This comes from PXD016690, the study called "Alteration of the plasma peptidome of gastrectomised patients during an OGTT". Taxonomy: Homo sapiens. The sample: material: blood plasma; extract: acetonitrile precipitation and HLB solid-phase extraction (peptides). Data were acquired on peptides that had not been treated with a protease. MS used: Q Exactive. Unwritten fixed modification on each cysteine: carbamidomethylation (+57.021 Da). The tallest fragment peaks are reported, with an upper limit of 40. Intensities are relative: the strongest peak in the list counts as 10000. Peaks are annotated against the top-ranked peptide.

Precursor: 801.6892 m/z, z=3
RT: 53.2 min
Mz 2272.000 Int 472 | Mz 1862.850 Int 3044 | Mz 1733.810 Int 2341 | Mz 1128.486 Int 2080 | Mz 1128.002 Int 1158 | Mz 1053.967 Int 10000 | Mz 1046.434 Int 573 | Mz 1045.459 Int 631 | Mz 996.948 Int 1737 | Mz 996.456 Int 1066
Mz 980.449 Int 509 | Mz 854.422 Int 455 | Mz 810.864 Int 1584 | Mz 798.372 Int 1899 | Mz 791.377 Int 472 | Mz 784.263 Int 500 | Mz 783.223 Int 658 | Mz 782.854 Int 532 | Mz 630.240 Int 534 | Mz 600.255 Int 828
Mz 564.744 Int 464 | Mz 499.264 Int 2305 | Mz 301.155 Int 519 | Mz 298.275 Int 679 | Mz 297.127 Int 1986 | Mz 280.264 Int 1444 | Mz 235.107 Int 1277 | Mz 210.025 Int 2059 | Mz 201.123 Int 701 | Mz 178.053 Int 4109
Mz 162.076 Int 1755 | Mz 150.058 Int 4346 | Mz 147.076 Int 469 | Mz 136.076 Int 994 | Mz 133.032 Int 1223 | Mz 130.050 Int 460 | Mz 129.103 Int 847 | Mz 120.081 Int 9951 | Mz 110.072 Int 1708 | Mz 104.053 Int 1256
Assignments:
immonium M: 104.053
immonium H: 110.072
immonium F: 120.081
y1: 150.058
y2: 297.127
b4: 499.264
b10++: 564.744
b7: 798.372
b15++: 810.864
b18++: 996.456
b19-NH3++: 1045.459
b19++: 1053.967
b10: 1128.486
b16: 1733.810
b17: 1862.850
Peptide: DRNLPSDSQDLGQHGLEEDFM
P(correct): 90%
Other possibilities: none
Elemental formula: C99H151N29O39S; Theoretical neutral mass: 2402.0445 Da; Precursor error: +0.5 ppm; Explained intensity: 64%; Cleavages seen: 9 of 20; From protein: Serglycin (SRGN, P10124); Residues whose order the peaks leave open: D1-L4, P5-D7, S8-D10, L11-G15